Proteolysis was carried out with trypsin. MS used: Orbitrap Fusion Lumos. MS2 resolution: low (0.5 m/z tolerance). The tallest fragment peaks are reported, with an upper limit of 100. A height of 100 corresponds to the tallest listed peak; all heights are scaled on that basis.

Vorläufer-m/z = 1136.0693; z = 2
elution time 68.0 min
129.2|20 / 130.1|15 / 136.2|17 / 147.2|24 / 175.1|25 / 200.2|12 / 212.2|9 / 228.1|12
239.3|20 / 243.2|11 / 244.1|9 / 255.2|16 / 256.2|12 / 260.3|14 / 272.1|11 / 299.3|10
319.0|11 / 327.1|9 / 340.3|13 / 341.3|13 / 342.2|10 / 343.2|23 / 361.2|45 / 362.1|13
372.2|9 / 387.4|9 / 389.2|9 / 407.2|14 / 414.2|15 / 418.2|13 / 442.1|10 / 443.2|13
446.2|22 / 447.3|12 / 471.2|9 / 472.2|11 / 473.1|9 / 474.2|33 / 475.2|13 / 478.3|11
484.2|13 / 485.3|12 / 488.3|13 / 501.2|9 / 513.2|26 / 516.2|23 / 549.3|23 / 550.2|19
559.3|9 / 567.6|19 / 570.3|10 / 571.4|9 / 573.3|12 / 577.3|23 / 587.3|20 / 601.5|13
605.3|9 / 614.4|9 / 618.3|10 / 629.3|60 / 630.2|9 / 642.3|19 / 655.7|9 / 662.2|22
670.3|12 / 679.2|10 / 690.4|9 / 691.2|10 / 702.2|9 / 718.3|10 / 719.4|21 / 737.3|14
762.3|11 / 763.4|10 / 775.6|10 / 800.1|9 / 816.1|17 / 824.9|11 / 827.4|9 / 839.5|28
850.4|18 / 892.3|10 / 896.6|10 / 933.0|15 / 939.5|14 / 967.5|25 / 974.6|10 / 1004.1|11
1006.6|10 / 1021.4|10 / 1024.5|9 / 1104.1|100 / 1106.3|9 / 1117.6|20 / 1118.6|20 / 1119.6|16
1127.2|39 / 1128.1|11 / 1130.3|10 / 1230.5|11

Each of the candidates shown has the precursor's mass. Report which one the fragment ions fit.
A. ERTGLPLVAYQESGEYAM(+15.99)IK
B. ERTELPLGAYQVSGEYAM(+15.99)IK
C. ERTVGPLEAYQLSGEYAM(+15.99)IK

ERTELPLGAYQVSGEYAM(+15.99)IK, labeled B.

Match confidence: 0.99
Matched peaks:
Y immonium	136.2
y1	147.2
y2	260.3
y3-H2O	389.2
y3	407.2
y4	478.3
a4	488.3
b4	516.2
b5	629.3
b5+i	630.2
y7	827.4
b7	839.5
b8	896.6
a9	939.5
b9	967.5
precursor-H2O^2	1127.2